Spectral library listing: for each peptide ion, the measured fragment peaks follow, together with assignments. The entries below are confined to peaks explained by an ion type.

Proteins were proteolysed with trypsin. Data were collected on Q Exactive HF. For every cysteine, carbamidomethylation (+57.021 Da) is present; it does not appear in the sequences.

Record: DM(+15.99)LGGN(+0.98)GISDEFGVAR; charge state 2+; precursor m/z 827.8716
Peak: 120.0809 / 8 imm(F);
Peak: 175.1190 / 12 y1;
Peak: 246.1556 / 19 y2;
Peak: 263.0694 / 100 b2;
Peak: 312.1553 / 7 b3-CH4SO;
Peak: 376.1544 / 9 b3;
Peak: 402.2446 / 10 y4;
Peak: 549.3132 / 10 y5;
Peak: 678.3581 / 21 y6;
Peak: 793.3814 / 9 y7;
Peak: 880.4103 / 39 y8;
Peak: 993.5012 / 12 y9;
Peak: 1050.5160 / 52 y10;
Peak: 1165.5492 / 31 y11;
Peak: 1222.5630 / 33 y12;
Peak: 1261.5951 / 7 y13-H2O;
Peak: 1279.5889 / 87 y13;
Peak: 1392.6758 / 25 y14
Reliability: 99%

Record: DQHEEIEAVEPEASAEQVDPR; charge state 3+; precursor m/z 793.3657
Peak: 101.0711 / 11 imm(Q);
Peak: 102.0551 / 5 imm(E);
Peak: 159.0762 / 1 int(AS);
Peak: 175.1186 / 14 y1;
Peak: 199.1071 / 6 int(EP-CO);
Peak: 201.0867 / 1 int(EA);
Peak: 201.1230 / 3 int(VE-CO);
Peak: 209.0918 / 2 int(EP-H2O);
Peak: 227.1021 / 16 int(EP);
Peak: 229.1174 / 2 int(VE);
Peak: 244.0920 / 2 b2;
Peak: 255.1444 / 1 y2-NH3;
Peak: 272.1710 / 100 y2;
Peak: 288.1187 / 1 int(EAS);
Peak: 298.1389 / 11 int(PEA);
Peak: 381.1501 / 3 b3;
Peak: 385.1701 / 3 int(PEAS);
Peak: 387.1979 / 3 y3;
Peak: 427.1806 / 2 int(EPEA);
Peak: 456.2081 / 1 int(PEASA);
Peak: 472.2019 / 4 int(EQVD);
Peak: 476.7021 / 7 b8²⁺;
Peak: 510.1909 / 6 b4;
Peak: 585.2511 / 3 int(PEASAE);
Peak: 599.7863 / 6 y11²⁺;
Peak: 614.3214 / 4 y5;
Peak: 639.2343 / 12 b5;
Peak: 743.3657 / 9 y6;
Peak: 752.3188 / 10 b6;
Peak: 814.4025 / 4 y7;
Peak: 881.3616 / 13 b7;
Peak: 901.4359 / 11 y8;
Peak: 952.3972 / 24 b8;
Peak: 972.4729 / 10 y9;
Peak: 999.4712 / 8 y18²⁺;
Peak: 1023.4722 / 2 a9;
Peak: 1051.4688 / 13 b9;
Peak: 1101.5151 / 1 y10;
Peak: 1180.5046 / 14 b10;
Peak: 1198.5671 / 15 y11;
Peak: 1327.6125 / 1 y12
Reliability: 99%

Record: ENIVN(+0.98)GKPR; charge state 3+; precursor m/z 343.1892
Peak: 102.0553 / 6 a1;
Peak: 112.0869 / 5 imm(R-NH3);
Peak: 157.1078 / 2 y1-H2O;
Peak: 158.0923 / 8 y1-NH3;
Peak: 175.1188 / 38 y1;
Peak: 185.1645 / 20 int(IV-CO);
Peak: 186.1235 / 8 int(GK);
Peak: 187.1075 / 8 int(VN(+0.98)-CO);
Peak: 200.1391 / 14 int(NI-CO);
Peak: 213.1595 / 5 int(IV);
Peak: 215.1028 / 3 int(VN(+0.98));
Peak: 226.0817 / 15 b2-H2O;
Peak: 228.1341 / 4 int(NI);
Peak: 229.1474 / 42 y4²⁺;
Peak: 244.0924 / 5 b2;
Peak: 255.1445 / 5 y2-NH3;
Peak: 272.1712 / 65 y2;
Peak: 278.1453 / 10 y5-NH3²⁺;
Peak: 286.6606 / 98 y5²⁺;
Peak: 336.1948 / 41 y6²⁺;
Peak: 339.1664 / 4 b3-H2O;
Peak: 392.7378 / 3 y7²⁺;
Peak: 400.2667 / 5 y3;
Peak: 441.2451 / 2 y8-NH3²⁺;
Peak: 457.2871 / 33 y4;
Peak: 555.2863 / 8 y5-NH3;
Peak: 572.3139 / 100 y5;
Peak: 671.3806 / 14 y6
Reliability: 99%

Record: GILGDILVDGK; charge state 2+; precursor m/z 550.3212
Peak: 129.1019 / 18 y1-H2O;
Peak: 143.1174 / 100 a2;
Peak: 147.1124 / 7 y1;
Peak: 171.1120 / 54 b2;
Peak: 185.1638 / 23 int(LV-CO);
Peak: 187.1070 / 9 y2-NH3;
Peak: 201.1223 / 7 int(DI-CO);
Peak: 204.1335 / 28 y2;
Peak: 213.1586 / 11 int(LV);
Peak: 227.1755 / 6 int(IL);
Peak: 229.1174 / 7 int(DI);
Peak: 286.1385 / 33 int(LGD);
Peak: 319.1595 / 28 y3;
Peak: 399.2233 / 10 int(ILGD);
Peak: 418.2273 / 24 y4;
Peak: 531.3101 / 24 y5;
Peak: 644.3927 / 7 y6;
Peak: 759.4198 / 20 y7;
Peak: 816.4445 / 68 y8;
Peak: 929.5229 / 30 y9
Reliability: 99%